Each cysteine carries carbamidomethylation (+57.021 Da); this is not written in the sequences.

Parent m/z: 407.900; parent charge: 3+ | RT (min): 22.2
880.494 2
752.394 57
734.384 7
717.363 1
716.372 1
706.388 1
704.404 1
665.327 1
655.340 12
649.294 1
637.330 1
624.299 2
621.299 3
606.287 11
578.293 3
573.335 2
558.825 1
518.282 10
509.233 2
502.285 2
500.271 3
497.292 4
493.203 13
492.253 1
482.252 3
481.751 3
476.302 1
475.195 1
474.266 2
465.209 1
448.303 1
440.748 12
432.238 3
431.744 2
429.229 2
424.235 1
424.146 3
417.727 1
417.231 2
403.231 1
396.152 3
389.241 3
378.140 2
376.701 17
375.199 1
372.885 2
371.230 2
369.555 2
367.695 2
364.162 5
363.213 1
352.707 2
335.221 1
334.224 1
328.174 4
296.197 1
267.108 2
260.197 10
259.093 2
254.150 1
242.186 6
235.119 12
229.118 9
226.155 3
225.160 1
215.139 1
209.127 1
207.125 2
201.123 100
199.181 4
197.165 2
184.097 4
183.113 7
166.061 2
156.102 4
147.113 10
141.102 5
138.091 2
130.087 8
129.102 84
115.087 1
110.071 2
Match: DLIKPHEELK (confidence 99%)
Modified residues: none | Molecular formula: C55H92N14O17 | Precursor neutral mass: 1220.678 Da | Residues whose order the peaks leave open: none
Matched peaks:
110.071,imm(H)
129.102,y1-H2O
130.087,y1-NH3
147.113,y1
201.123,a2
207.125,int(PH-CO)
226.155,int(KP)
229.118,b2
235.119,int(PH)
242.186,y2-H2O
259.093,int(EE)
260.197,y2
267.108,int(HE)
328.174,y5²⁺
352.707,b6²⁺
363.213,int(KPH)
364.162,int(PHE)
367.695,y6-H2O²⁺
369.555,y9³⁺
371.230,y3-H2O
376.701,y6²⁺
378.140,int(HEE-H2O)
389.241,y3
396.152,int(HEE)
417.231,b7²⁺
431.744,y7-H2O²⁺
432.238,y7-NH3²⁺
440.748,y7²⁺
476.302,int(IKPH)
481.751,b8²⁺
482.252,b8²⁺ 13C
492.253,int(KPHE)
493.203,int(PHEE)
497.292,y8²⁺
500.271,y4-H2O
509.233,int(HEEL)
518.282,y4
606.287,int(PHEEL)
637.330,y5-H2O
655.340,y5
704.404,b6
734.384,y6-H2O
752.394,y6
880.494,y7

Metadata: Sample conditions: run type: standard. The method of fragmentation was HCD. Sample: chemically synthesised peptides.